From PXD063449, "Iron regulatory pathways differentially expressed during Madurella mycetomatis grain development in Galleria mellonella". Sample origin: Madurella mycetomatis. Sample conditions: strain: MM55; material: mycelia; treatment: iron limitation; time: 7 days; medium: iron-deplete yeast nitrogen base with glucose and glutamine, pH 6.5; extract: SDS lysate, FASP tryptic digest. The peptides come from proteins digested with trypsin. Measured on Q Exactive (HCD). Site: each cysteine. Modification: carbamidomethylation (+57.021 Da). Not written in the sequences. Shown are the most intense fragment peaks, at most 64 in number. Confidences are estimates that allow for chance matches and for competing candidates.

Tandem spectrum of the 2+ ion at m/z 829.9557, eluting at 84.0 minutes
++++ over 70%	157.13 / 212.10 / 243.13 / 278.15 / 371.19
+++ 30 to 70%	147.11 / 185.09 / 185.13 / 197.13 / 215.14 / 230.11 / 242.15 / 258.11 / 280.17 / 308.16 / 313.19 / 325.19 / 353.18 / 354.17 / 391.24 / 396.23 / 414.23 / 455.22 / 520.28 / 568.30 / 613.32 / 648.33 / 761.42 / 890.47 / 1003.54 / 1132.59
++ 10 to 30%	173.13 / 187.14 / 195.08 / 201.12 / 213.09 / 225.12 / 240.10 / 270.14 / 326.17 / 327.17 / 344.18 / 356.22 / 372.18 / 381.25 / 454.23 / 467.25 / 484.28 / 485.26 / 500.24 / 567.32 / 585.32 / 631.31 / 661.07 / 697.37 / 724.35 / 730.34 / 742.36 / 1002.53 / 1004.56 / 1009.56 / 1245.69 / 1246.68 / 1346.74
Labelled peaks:
y1: 147.11
y2: 278.15
y3: 391.24
y4: 520.28
y5: 648.33
y6: 761.42
y7: 890.47
y8: 1003.54
y9: 1132.59
y10: 1245.69
y11: 1346.74
b2: 185.13
b3: 313.19
b4: 414.23
y5-NH3: 631.31
b4-H2O: 396.23
a2: 157.13
internal TLE-H2O: 326.17
internal TLE: 344.18
internal ELQ-H2O: 353.18
internal LEL: 356.22
internal ELQ: 371.19
internal LELE: 485.26
internal ELQE: 500.24
Assignment: AIQTLELELQEIMK, firm
Modifications: none
Chemical formula: C73H127N17O24S
Calculated mass: 1657.8961 Da
Bonds covered: 12 of 13
Protein match: glutamine--fructose-6-phosphate transaminase (isomerizing) (MMYC01_206303, A0A175VXW8)
Residues: 325-338
Observed mass: 1657.897 Da
Residues the ladder does not order: A1-I2